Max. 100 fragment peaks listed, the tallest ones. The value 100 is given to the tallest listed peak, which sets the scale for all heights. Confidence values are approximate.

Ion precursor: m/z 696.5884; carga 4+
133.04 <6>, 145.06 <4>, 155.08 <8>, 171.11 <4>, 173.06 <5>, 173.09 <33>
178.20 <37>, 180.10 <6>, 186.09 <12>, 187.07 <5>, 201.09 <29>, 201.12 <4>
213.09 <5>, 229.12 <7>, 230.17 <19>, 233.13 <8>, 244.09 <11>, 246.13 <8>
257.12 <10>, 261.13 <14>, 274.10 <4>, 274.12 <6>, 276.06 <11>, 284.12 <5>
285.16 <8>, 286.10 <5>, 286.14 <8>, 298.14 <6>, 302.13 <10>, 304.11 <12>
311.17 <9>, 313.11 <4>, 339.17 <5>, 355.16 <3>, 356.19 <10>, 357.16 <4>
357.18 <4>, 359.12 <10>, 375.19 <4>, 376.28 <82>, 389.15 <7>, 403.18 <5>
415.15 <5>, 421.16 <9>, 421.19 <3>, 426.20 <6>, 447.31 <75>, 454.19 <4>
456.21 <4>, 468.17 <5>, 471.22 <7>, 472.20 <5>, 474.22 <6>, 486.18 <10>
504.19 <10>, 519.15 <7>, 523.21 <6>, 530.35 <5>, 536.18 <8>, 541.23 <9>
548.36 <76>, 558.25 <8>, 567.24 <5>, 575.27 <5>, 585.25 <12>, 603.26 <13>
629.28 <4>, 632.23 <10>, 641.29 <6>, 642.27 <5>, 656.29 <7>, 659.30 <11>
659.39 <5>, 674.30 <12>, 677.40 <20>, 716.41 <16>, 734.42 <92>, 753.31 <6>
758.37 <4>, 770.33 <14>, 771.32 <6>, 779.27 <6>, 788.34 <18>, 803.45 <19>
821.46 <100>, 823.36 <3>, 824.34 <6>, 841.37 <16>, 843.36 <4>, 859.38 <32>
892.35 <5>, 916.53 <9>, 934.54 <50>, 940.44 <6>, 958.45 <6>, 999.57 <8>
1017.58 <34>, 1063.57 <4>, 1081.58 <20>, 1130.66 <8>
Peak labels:
mz,ion
376.28,y1
447.31,y2
548.36,y3
677.40,y4
734.42,y5
821.46,y6
934.54,y7
1081.58,y8
201.09,b2
302.13,b3
504.19,b5
603.26,b6
674.30,b7
788.34,b8
859.38,b9
958.45,b10
530.35,y3-18
659.39,y4-18
716.41,y5-18
803.45,y6-18
916.53,y7-18
1017.58,y8-64
1063.57,y8-18
1130.66,y9-64
284.12,b3-18
486.18,b5-18
585.25,b6-18
656.29,b7-18
770.33,b8-18
841.37,b9-18
940.44,b10-18
173.09,a2
575.27,a6
145.06,internal-SG
171.11,internal-VA
173.06,internal-DG
186.09,internal-AN
187.07,internal-AD
201.12,internal-LS
229.12,internal-LD
233.13,internal-IM(+15.99)-28
244.09,internal-DGA
246.13,internal-C(+57.02)I-28
257.12,internal-ANA
261.13,internal-IM(+15.99)
274.10,internal-SGE
274.12,internal-C(+57.02)I
276.06,internal-DC(+57.02)
285.16,internal-VAN
286.10,internal-TSD-18
286.14,internal-DVA
304.11,internal-TSD
356.19,internal-VANA
357.18,internal-LDGA
359.12,internal-DGAD
389.15,internal-DC(+57.02)I
403.18,internal-TSDV
421.16,internal-C(+57.02)IM(+15.99)
536.18,internal-DC(+57.02)IM(+15.99)
133.04,imm C(cam)
230.17,whole tag
Match: AETSDVANAVLDGADC(+57.02)IM(+15.99)LSGETAK(+229.16), confident, 99%
Elemental formula: C111[13C]4H192N29[15N]O45S2 | Theoretical neutral mass: 2782.3204 Da | Share of listed intensity explained: 81% | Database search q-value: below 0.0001 | Protein: Pyruvate kinase PKLR (Pklr, P53657) | Position in protein: 386-410 | Order not shown by the fragments: A1-E2, S4-D5, L11-I17

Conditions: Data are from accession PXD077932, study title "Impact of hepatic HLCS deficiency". Species: Mus musculus. The sample: run type: fraction series; material: liver; genotype: Hlcs floxed; time: 24 h fasted; tmt mix: eGFP-injected control and iCre-injected Hlcs liver knockout; fraction: 23. Protease used: trypsin. Instrument: Orbitrap Fusion Lumos; fragmentation: HCD.